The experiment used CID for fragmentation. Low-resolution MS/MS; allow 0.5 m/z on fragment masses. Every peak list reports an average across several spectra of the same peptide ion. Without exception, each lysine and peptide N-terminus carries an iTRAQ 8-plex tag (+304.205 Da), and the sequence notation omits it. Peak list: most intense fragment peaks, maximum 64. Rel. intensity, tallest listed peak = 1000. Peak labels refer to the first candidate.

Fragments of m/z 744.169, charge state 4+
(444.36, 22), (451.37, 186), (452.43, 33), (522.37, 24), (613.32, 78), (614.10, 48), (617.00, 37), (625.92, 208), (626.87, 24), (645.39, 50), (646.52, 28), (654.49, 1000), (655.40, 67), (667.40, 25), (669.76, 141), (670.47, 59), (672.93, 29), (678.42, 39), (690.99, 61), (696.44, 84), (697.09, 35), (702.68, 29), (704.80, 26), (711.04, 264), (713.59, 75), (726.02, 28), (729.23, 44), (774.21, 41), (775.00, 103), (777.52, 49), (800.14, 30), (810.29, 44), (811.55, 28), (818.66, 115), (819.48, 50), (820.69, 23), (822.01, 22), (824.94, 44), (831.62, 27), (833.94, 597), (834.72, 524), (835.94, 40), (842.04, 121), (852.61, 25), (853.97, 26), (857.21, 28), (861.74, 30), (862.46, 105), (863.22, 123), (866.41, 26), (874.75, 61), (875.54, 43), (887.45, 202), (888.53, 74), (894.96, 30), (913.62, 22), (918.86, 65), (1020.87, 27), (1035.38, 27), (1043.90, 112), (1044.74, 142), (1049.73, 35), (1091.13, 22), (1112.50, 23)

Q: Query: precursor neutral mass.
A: Mass (neutral) 2972.647 Da, computed as (m/z − 1.00728) × 4.

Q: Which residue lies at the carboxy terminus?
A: K, lysine.

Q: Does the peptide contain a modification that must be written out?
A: Negative.

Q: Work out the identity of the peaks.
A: y1 +K 451.37; y3 +NL 678.42; y8 2+ 625.92; y9 2+ +G 654.49; y10 2+ +L 711.04; y11 2+ +Q 775.00; y12 2+ +S 818.66; y16 2+ 1043.90; b5 887.45; b12 2+ 833.94; b13 2+ +G 862.46; y1 iso1 452.43; b5 iso1 888.53

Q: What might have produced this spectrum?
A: LQDILPQIISQLGPDNMDNLK
Certainty: secure
Competing matches: nothing close